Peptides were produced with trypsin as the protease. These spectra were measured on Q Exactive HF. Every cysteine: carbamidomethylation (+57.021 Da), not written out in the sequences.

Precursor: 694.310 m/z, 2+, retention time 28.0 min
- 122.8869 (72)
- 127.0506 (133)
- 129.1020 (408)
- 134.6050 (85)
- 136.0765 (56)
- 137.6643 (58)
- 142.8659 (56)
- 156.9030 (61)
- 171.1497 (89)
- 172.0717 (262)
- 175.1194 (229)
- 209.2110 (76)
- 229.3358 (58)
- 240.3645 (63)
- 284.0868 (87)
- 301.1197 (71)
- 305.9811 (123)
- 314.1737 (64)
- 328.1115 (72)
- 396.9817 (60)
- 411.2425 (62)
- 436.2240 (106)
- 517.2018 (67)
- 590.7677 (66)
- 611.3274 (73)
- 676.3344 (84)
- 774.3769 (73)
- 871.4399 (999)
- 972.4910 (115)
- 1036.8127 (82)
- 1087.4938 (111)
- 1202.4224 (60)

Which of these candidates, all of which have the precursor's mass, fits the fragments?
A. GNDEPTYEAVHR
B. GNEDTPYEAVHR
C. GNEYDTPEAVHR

Candidate B. The number of matched b and y ions is 6 for A, 8 for B and 5 for C.

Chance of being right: 0.90
Interpreted peaks: 175.1194 y1; 411.2425 y3; 611.3274 y5; 871.4399 y7; 436.2240 y7(2+); 972.4910 y8; 172.0717 b2; 301.1197 b3; 284.0868 b3-NH3; 136.0765 imm Y